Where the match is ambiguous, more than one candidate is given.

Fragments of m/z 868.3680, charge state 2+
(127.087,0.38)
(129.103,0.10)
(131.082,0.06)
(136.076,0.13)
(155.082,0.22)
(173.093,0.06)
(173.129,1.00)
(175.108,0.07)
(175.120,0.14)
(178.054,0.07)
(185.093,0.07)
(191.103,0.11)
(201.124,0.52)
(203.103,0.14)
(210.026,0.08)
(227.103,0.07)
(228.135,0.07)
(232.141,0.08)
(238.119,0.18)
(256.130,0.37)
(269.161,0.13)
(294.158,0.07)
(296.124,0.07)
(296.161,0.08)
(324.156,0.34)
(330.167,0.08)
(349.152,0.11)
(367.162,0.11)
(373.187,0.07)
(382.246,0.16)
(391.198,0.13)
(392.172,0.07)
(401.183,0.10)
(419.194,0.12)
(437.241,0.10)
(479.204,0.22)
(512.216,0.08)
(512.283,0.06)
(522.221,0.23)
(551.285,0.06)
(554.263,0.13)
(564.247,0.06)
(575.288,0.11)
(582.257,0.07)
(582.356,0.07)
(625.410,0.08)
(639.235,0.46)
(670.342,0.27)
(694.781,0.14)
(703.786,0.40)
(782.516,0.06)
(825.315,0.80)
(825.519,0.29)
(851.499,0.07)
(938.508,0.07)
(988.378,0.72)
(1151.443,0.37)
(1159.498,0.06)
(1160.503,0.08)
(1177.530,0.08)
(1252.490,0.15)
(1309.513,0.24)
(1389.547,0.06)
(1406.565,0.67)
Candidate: SLEPGTYYWC[+57.0215]SC[+57.0215]GR
Posterior probability: 99%
Other possibilities: none
Modified residues: carbamidomethylation on C10 and carbamidomethylation on C12
Formula: C75H106N20O24S2
Theoretical neutral mass: 1734.7130 Da
Error: +4.8 ppm
Matched intensity: 65%
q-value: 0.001
Organism: Candidatus Nitrospira
Observed mass: 1734.721 Da
Residues whose order the peaks leave open: S1-L2
Assigned peaks:
mz,ion
127.087,int(PG-CO)
136.076,imm(Y)
155.082,int(PG)
173.129,a2
175.120,y1
201.124,b2
227.103,int(EP)
232.141,y2
238.119,int(PGT-H2O)
256.130,int(PGT)
330.167,b3
392.172,y3
419.194,int(PGTY)
479.204,y4
582.257,int(PGTYY)
639.235,y5
694.781,y11-H2O^2
703.786,y11^2
825.315,y6
988.378,y7
1151.443,y8
1252.490,y9
1309.513,y10
1389.547,y11-NH3
1406.565,y11

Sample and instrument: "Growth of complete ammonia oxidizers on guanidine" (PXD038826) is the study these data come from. organism=Candidatus Nitrospira inopinata. Enzyme: trypsin. Recorded with HCD fragmentation (instrument: Q Exactive HF).